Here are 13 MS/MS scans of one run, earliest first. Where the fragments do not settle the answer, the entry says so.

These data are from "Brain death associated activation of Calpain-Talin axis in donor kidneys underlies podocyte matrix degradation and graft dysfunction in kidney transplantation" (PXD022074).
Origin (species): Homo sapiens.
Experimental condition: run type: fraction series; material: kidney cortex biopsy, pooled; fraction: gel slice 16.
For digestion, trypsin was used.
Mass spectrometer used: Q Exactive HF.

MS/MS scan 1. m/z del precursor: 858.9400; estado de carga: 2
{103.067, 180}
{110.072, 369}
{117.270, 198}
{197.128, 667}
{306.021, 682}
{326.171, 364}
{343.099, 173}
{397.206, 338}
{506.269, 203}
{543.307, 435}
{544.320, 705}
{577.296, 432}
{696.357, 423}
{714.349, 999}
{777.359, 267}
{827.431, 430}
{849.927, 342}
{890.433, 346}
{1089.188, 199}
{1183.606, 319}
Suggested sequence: [Delta:H(2)C(2)]-VAEAHENIIHGSGATGK, probable, 85%
Explained peaks: 714.35 is y8+ | 197.13 is b2+ | 577.30 is y7+ | 827.43 is y9+ | 696.36 is y14++ | 110.07 is Imm-H | 326.17 is b3+ | 890.43 is b8+ | 849.93 is prec-H2O++ | 397.21 is b4+ | 1183.61 is y12+ | 777.36 is b7+

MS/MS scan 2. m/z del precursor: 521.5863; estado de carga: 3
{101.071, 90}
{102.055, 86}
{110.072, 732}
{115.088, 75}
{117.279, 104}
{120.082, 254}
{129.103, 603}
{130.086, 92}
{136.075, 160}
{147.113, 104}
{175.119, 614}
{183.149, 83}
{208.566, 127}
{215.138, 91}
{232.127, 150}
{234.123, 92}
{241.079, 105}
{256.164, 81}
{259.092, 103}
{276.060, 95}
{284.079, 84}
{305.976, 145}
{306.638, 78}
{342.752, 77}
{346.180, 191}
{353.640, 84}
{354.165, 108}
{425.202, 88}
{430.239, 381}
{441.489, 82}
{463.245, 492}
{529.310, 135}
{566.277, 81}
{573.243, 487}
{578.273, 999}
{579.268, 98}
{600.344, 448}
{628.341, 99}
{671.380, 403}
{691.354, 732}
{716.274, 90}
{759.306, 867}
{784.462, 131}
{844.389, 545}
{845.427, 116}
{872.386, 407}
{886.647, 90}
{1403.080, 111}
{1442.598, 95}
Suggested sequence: [Acetyl]-RC[Carbamidomethyl]VDEGLLDC[Carbamidomethyl]KR, likely, 75%
Explained peaks: 578.27 is y4+ | 759.31 is b6+ | 691.35 is y5+ | 175.12 is y1+ | 463.25 is y3+ | 573.24 is b4+ | 872.39 is b7+ | 346.18 is y5++ | 232.13 is y3++ | 102.06 is Imm-E

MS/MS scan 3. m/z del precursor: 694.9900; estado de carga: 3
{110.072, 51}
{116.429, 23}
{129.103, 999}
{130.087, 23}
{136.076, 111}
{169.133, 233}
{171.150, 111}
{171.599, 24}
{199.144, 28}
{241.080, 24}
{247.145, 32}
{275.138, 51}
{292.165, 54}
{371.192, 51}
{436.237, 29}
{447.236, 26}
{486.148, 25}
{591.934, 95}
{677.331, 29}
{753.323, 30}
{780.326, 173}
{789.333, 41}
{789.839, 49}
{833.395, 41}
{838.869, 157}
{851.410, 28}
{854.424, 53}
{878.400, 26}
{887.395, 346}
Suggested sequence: KKDMSPPFIC[Carbamidomethyl]EETDEQK at M+1, unlikely, 35%
Explained peaks: 129.10 is b2++ | 130.09 is y1-NH3+

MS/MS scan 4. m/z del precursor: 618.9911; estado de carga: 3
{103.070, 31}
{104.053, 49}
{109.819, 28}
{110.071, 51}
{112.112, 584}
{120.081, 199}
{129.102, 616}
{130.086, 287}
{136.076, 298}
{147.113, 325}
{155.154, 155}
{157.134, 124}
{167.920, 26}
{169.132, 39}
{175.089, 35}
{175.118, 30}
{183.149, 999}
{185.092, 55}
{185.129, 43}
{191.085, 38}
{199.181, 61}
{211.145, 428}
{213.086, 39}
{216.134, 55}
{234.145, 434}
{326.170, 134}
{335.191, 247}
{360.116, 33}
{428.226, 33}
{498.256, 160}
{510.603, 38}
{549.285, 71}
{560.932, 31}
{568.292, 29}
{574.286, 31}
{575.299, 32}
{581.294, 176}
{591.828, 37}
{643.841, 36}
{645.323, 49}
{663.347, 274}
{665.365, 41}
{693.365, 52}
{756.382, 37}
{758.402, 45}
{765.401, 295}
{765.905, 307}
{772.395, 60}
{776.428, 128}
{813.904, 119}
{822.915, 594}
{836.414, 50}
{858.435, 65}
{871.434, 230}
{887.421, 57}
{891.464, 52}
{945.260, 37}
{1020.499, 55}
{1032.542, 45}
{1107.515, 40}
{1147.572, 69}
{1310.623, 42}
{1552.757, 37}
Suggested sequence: [Delta:H(2)C(2)]-IADGSVKREDIFYTSK, likely, 80%
Explained peaks: 183.15 is a2+ | 129.10 is y1-H2O+ | 822.92 is y14++ | 112.11 is a1+ | 234.15 is y2+ | 211.15 is b2+ | 147.11 is y1+ | 765.91 is y13++ iso1 | 136.08 is Imm-Y | 765.40 is y13++ | 130.09 is y1-NH3+ | 335.19 is y3+ | 120.08 is Imm-F | 498.26 is y4+ | 326.17 is b3+ | 813.90 is y14-H2O++ | 549.29 is b10++ | 858.44 is y15++ | 216.13 is y2-H2O+ | 645.32 is y5+ | 758.40 is y6+ | 510.60 is y13+++ | 643.84 is y10++

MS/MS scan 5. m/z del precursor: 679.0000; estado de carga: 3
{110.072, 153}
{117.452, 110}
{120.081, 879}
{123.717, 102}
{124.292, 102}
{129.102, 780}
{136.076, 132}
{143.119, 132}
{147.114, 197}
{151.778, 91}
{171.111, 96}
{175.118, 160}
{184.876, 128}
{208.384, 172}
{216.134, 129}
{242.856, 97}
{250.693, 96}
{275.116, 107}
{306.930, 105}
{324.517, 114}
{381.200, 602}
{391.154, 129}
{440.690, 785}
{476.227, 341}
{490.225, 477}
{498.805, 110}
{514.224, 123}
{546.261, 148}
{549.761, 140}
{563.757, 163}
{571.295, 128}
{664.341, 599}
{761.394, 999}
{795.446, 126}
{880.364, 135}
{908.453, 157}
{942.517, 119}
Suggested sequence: VPC[Carbamidomethyl]RHDDVFFPPSASFR at M+1, probable, 90%
Explained peaks: 761.39 is y7+ | 120.08 is Imm-F | 440.69 is b7++ | 381.20 is y7++ | 664.34 is y6+ | 490.23 is b8++ | 563.76 is b9++ | 175.12 is y1+ | 908.45 is y8+ | 110.07 is Imm-H | 880.36 is b7+

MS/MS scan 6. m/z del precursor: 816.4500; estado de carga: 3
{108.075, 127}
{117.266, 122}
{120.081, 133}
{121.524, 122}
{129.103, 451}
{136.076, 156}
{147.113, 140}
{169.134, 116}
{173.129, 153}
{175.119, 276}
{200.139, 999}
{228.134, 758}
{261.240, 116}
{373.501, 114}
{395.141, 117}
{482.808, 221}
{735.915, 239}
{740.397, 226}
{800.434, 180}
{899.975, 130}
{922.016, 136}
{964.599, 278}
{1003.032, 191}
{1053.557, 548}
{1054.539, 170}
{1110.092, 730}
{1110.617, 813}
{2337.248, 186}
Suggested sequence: NILTYNKEFPFDVQPVPLRR at M+1, probable, 90%
Explained peaks: 200.14 is a2+ | 228.13 is b2+ | 1110.09 is y18++ | 1053.56 is y17++ | 964.60 is y8+ | 175.12 is y1+ | 735.92 is y12++ | 482.81 is y8++ | 1003.03 is y16++ | 800.43 is y13++ | 136.08 is Imm-Y | 120.08 is Imm-F

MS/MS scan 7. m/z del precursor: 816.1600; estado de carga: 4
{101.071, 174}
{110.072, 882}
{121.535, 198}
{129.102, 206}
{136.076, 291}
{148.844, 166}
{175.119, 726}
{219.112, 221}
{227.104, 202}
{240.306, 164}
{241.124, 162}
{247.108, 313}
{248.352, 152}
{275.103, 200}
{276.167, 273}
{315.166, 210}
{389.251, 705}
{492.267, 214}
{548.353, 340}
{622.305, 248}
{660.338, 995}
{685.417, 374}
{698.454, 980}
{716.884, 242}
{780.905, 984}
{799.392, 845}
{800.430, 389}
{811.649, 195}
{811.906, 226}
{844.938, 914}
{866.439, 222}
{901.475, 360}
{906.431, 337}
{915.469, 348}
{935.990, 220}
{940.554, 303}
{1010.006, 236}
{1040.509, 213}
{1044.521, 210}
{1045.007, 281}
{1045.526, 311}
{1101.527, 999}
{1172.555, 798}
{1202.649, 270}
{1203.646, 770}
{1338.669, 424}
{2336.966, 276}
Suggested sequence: none found

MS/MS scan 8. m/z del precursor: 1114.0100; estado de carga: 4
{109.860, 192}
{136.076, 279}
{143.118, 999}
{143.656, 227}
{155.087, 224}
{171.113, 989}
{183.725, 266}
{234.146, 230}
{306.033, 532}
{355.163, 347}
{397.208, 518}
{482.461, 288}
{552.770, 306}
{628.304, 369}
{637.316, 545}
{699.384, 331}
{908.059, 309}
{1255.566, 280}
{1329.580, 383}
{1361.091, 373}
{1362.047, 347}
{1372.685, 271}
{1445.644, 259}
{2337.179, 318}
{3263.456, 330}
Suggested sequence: AVVDKWPDFNTVVVC[Carbamidomethyl]PQEQDM[Oxidation]TDDLDHYTNTYQIYSK at M+2, possible, 55%
Explained peaks: 143.12 is a2+ | 171.11 is b2+ | 637.32 is b11++ | 397.21 is y3+ | 1361.09 is y22++ | 628.30 is b11-H2O++ | 355.16 is internal PQE | 699.38 is b6+ | 136.08 is Imm-Y | 1372.69 is b12+ | 234.15 is y2+

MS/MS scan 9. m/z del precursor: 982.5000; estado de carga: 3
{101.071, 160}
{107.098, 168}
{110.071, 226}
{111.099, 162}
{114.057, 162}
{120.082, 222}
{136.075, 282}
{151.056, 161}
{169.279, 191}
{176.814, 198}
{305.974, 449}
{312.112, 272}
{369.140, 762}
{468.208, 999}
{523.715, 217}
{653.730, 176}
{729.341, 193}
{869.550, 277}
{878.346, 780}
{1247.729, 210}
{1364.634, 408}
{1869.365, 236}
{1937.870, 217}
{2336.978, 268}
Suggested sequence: C[Propionamide]HDFQC[Carbamidomethyl]ALLANLFASEGQPGKVIEVK, possible, 40%
Explained peaks: 869.55 is y8+ | 312.11 is b2+ | 110.07 is Imm-H | 120.08 is Imm-F | 523.72 is b8++ | 729.34 is b12++ | 101.07 is Imm-Q

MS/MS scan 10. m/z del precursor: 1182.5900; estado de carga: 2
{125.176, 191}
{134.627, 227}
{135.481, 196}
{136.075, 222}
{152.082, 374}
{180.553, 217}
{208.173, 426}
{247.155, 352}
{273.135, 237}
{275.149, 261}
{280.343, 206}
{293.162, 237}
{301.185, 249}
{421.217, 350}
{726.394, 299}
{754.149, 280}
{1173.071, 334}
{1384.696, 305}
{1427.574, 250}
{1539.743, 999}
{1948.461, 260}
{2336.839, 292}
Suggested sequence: [Acetyl]-HLQLQYPELSC[Carbamidomethyl]QVFLYQR, unlikely, 35%
Explained peaks: 1539.74 is b12+ | 152.08 is a1+ | 421.22 is b3+ | 726.39 is y5+ | 275.15 is b2-H2O+ | 293.16 is b2+ | 136.08 is Imm-Y

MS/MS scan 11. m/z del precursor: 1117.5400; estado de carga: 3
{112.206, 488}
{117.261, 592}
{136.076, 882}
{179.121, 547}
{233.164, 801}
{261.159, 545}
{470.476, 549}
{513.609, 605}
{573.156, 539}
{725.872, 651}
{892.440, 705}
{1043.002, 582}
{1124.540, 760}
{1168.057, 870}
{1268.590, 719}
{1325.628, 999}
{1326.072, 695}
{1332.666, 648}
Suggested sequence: IFYYIDSLSYSVDAFDYDLQTGQISNRR at M+1, probable, 90%
Explained peaks: 1325.63 is y23++ | 136.08 is Imm-Y | 1168.06 is y20++ | 233.16 is a2+ | 1124.54 is y19++ | 892.44 is y15++ | 725.87 is y12++ | 1043.00 is y18++ | 261.16 is b2+

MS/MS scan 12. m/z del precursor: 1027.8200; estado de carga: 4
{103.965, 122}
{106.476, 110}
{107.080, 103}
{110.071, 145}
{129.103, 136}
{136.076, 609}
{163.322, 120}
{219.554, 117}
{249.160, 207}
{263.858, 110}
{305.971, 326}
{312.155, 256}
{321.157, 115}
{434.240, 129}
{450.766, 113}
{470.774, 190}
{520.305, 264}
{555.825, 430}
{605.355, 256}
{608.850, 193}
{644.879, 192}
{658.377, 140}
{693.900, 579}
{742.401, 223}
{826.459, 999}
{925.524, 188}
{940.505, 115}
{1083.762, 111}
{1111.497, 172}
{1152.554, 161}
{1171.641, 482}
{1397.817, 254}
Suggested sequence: YLPGHKLPPNVVAVPDVVQAAEDADILIFVVPHQFIGK at M+2, possible, 55%
Explained peaks: 826.46 is y7+ | 136.08 is Imm-Y | 693.90 is b13++ | 1171.64 is y10+ | 312.16 is internal VPD | 1397.82 is y12+ | 249.16 is a2+ | 608.85 is b11++ | 925.52 is y8+ | 110.07 is Imm-H | 658.38 is b12++ | 129.10 is y1-H2O+

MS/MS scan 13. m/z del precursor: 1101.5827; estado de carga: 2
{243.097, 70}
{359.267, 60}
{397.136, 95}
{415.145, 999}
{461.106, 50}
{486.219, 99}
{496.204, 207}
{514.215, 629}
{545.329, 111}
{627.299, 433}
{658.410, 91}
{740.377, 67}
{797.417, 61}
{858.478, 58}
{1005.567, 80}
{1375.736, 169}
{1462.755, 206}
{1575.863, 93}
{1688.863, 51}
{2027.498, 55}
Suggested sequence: [Delta:H(2)C(2)]-ESGDVLLSGAEIFAELGEVIK, probable, 90%
Explained peaks: 415.15 is b4+ | 514.22 is b5+ | 627.30 is b6+ | 496.20 is b5-H2O+ | 1462.76 is y14+ | 1375.74 is y13+ | 545.33 is y5+ | 486.22 is a5+ | 397.14 is b4-H2O+ | 1575.86 is y15+ | 658.41 is y6+ | 1005.57 is y9+ | 243.10 is b2+ | 740.38 is b7+ | 359.27 is y3+ | 858.48 is y8+